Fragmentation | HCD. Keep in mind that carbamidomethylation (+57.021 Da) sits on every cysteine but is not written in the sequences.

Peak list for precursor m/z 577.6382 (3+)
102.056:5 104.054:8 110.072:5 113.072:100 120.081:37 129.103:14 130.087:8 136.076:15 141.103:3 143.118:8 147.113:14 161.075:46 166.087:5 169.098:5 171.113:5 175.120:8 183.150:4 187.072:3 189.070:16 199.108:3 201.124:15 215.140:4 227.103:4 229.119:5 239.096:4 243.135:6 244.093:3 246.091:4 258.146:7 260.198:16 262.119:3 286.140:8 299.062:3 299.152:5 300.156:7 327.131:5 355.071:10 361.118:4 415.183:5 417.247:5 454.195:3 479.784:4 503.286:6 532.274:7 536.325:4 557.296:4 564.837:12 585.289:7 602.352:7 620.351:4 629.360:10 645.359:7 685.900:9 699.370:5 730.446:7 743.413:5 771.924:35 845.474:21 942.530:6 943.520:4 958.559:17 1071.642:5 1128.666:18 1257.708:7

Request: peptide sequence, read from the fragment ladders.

Taking the precursor at m/z 577.6382 with its charge of 3+, we get a neutral mass of 1729.893 Da.

The y ions, taken from the C-terminus, build up from water plus a proton (19.018):
y1 147.113: +128.095 = K
y2 260.198: +113.085 = L/I
y4 503.286: +243.088 = a mass that would fit D + Q, or E + N, or G + W
y5 602.352: +99.066 = V
y6 730.446: +128.094 = K
y7 845.474: +115.028 = D
y8 958.559: +113.085 = L/I
y9 1071.642: +113.083 = L/I
y10 1128.666: +57.024 = G
y11 1257.708: +129.042 = E
From the last y ion to the intact peptide (MH+): 473.19 = unidentified residues

b ladder, read from the N-terminal end, beginning with a proton (1.007):
b2 189.070: +188.063 = a mass that would fit G + M, or S + T
b3 246.091: +57.021 = G
b4 361.118: +115.027 = D

Joining the ladders at b 361.118 and y 1257.708: 113.08 = L/I

Result: [gap 188.063]GDLEGLLDKV[gap 243.088]LK, incomplete where a mass is shown. Read L as L or I.

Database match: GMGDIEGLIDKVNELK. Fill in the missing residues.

- GM: calculated 188.062, observed 188.063
- NE: calculated 243.086, observed 243.088
Calculated mass 1729.892 Da; observed 1729.893 Da.

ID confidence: 99%
Fragment matches: 102.056 immonium E | 104.054 immonium M | 129.103 y1-H2O | 130.087 y1-NH3 | 143.118 int. GL-CO | 147.113 y1 | 161.075 a2 | 171.113 int. GL | 187.072 int. EG | 189.070 b2 | 201.124 int. DI-CO | 215.140 int. IE-CO | 229.119 int. DI | 243.135 int. IE | 244.093 int. NE | 246.091 b3 | 260.198 y2 | 286.140 int. GDI | 300.156 int. IEG | 361.118 b4 | 415.183 int. GDIE | 479.784 y8^2+ | 503.286 y4 | 536.325 y9^2+ | 564.837 y10^2+ | 602.352 y5 | 620.351 y11-H2O^2+ | 629.360 y11^2+ | 685.900 y12^2+ | 730.446 y6 | 743.413 y13^2+ | 771.924 y14^2+ | 845.474 y7 | 958.559 y8 | 1071.642 y9 | 1128.666 y10 | 1257.708 y11